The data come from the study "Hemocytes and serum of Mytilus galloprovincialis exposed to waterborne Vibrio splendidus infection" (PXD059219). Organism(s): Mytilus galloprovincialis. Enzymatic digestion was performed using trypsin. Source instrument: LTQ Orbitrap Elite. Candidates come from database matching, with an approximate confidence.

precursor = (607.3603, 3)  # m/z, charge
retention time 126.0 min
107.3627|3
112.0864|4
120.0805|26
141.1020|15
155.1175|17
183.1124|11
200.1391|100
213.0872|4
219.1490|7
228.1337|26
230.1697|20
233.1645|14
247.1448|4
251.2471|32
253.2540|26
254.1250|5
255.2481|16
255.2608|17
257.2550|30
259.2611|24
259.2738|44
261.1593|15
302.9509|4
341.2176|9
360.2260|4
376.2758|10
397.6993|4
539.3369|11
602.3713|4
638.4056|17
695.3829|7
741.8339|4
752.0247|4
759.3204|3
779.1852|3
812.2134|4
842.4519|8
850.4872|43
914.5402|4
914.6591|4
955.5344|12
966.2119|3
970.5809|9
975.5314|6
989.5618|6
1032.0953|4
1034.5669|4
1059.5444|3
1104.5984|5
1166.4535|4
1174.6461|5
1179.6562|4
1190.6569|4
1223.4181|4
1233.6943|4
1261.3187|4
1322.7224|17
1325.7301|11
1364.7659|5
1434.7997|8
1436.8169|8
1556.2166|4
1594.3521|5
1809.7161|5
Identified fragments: a2 (200.1391) | y5 (850.4872) | imm F (120.0805) | b2 (228.1337) | cleaved tag (230.1697) | y3 (638.4056) | y2 (539.3369) | y1 (376.2758) | b3 (341.2176) | b8 (970.5809) | y6-NH3 (989.5618) | internal LFV (360.2260) | imm R-NH3 (112.0864)
Rank 1: NILFVINRPDVYK(tmt), secure, 99%
Chemical formula: C83[13C]4H139N20[15N]O21
Matched intensity: 38%
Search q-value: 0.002